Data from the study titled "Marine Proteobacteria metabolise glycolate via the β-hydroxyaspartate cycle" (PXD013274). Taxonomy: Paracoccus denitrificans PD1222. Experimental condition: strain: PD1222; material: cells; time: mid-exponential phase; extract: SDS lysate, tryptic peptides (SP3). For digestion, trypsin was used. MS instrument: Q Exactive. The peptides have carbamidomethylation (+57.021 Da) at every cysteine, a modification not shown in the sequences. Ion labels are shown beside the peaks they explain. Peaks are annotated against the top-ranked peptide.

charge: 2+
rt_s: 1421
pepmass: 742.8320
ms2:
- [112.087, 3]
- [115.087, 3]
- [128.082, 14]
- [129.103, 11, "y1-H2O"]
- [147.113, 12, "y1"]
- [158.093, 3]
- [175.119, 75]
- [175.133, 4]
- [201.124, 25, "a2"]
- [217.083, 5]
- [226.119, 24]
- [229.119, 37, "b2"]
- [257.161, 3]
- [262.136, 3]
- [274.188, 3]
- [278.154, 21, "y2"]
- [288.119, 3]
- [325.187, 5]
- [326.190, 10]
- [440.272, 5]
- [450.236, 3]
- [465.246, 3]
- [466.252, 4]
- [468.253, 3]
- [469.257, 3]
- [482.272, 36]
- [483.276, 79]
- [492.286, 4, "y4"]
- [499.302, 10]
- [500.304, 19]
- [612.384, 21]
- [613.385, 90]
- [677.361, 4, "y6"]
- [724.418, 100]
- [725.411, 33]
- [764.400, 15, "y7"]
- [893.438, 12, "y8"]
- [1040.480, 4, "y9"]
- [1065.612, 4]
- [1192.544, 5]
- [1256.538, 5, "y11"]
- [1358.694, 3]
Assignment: VETDM(+15.99)ESGQTIMK (confidence 0.99)
Mods: oxidation on M5
Error: -2.7 ppm
Cleavages seen: 8 of 12
Measured neutral mass: 1483.649 Da
Order not fixed by the main ion series: V1-E2, T3-D4, G8-Q9, T10-I11